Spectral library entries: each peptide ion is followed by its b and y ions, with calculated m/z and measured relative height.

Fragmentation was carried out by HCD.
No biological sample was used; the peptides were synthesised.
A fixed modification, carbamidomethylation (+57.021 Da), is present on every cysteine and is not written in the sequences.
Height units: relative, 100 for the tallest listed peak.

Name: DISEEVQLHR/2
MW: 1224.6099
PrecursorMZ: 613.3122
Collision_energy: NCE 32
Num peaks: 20
175.1190 21 y1
229.1183 28 b2
312.1779 19 y2
316.1503 8 b3
326.6981 2 y5++
391.2194 4 y6++
425.2619 17 y3
445.1929 6 b4
455.7407 3 y7++
499.2567 34 y8++
553.3205 34 y4
555.7988 4 y9++
574.2355 6 b5
652.3889 37 y5
673.3039 3 b6
781.4315 41 y6
910.4741 26 y7
914.4465 1 b8
997.5061 100 y8
1051.5055 2 b9

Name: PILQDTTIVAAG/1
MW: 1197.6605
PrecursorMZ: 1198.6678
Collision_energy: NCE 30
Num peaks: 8
211.1441 54 b2
324.2282 51 b3
452.2867 91 b4
567.3137 100 b5
668.3614 38 b6
769.4091 55 b7
882.4931 32 b8
981.5615 21 b9

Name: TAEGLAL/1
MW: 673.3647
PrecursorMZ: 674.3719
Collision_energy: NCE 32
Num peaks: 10
132.1019 5 y1
173.0921 94 b2
203.1390 51 y2
302.1347 40 b3
316.2231 6 y3
359.1561 100 b4
373.2445 5 y4
472.2402 53 b5
502.2871 13 y5
543.2773 24 b6

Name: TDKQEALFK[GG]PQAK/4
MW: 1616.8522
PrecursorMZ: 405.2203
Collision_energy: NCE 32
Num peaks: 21
147.1128 10 y1
173.0921 1 b3++
217.0819 5 b2
218.1499 16 y2
222.1343 7 y4++
237.1214 1 b4++
301.6426 3 b5++
337.1612 5 b6++
343.2032 3 y5++
345.1768 2 b3
346.2085 7 y3
416.7374 5 y6++
443.2613 100 y4
473.2354 8 b4
506.2755 1 y12+++
602.2780 9 b5
673.3151 12 b6
685.3992 10 y5
786.3992 6 b7
832.4676 7 y6
933.4677 1 b8